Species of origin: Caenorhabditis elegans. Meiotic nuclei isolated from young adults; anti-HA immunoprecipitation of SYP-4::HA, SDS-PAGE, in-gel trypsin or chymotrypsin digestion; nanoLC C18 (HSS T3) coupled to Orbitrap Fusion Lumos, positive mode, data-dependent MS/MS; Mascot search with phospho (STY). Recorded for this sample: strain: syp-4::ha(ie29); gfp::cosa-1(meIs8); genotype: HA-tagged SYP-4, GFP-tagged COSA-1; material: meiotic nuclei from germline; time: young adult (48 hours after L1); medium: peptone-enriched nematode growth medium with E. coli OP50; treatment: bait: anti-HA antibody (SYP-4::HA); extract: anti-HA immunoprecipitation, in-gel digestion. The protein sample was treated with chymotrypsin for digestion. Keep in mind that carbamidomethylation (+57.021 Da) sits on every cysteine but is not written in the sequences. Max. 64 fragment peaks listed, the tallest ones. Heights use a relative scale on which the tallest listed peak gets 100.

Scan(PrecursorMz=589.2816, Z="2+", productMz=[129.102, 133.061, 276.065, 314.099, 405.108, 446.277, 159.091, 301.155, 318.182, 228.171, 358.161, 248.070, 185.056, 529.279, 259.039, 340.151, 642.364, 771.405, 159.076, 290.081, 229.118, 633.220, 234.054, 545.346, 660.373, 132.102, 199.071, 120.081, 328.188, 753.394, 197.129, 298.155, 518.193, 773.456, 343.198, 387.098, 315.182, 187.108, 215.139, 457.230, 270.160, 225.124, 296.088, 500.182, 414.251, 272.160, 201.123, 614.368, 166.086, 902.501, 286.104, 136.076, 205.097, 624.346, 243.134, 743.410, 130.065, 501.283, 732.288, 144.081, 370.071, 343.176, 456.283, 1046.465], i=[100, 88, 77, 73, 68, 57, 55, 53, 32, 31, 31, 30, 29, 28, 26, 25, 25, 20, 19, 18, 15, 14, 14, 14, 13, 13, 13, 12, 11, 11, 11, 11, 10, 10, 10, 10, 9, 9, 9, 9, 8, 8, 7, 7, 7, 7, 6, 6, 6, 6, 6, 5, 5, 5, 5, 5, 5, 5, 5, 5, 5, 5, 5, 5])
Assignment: DCEIDVKWL
ID confidence: 0.99
Molecular formula: C52H80N12O17S; Monoisotopic mass: 1176.5485 Da; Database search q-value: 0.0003; Protein match: Adenosylhomocysteinase (ahcy-1, P27604); Protein positions: 305-313; Taxon: Caenorhabditis elegans; Precursor neutral mass: 1176.549 Da
Identified fragments:
276.065	b2
405.108	b3
446.277	y3
159.091	imm(W)
318.182	y2
358.161	int. EID
248.070	a2
529.279	int. DVKW
340.151	int. EID-H2O
642.364	y5-H2O
633.220	b5
545.346	y4
660.373	y5
132.102	y1
328.188	int. IDV
518.193	b4
773.456	y6
343.198	int. DVK
387.098	b3-H2O
457.230	int. EIDV
500.182	b4-H2O
414.251	int. VKW
902.501	y7
732.288	b6
456.283	int. IDVK
1046.465	b8